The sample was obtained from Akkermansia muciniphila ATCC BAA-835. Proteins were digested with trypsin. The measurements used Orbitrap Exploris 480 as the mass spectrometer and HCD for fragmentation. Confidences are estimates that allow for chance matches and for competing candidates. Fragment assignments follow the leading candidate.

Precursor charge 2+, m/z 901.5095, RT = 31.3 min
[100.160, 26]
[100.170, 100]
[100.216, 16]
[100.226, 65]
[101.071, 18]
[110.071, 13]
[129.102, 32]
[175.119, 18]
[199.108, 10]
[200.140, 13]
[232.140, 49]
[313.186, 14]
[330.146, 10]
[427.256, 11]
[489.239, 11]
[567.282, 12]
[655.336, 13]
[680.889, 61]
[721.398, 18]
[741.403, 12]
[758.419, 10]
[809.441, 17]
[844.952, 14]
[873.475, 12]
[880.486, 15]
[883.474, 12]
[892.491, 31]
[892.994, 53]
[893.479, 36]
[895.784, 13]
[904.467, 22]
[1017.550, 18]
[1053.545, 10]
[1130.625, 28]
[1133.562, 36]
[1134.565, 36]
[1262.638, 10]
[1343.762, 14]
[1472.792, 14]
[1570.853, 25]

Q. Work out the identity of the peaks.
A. 175.119 = y1 +R, 232.140 = y2 +G, 489.239 = y4 +QE, 758.419 = y6 +LR, 680.889 = y12^2, 809.441 = y14^2 +QE, 844.952 = y15^2 +A, 313.186 = b3 +IAQ, 655.336 = b7, 721.398 = b13^2, 1570.853 = b14 +E, 741.403 = y6-NH3, 904.467 = y7-NH3, 1017.550 = y8-NH3, 1130.625 = y9-NH3, 1343.762 = y12-NH3, 1472.792 = y13-NH3, 892.491 = p-H2O^2, 892.994 = p-NH3^2, 101.071 = Imm-Q

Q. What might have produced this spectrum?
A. IAQEGGVLLYLRQEGR
Confidence: 0.90

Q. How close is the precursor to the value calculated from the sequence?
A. By calculation the m/z is 901.4996, which means an error of +11.0 ppm.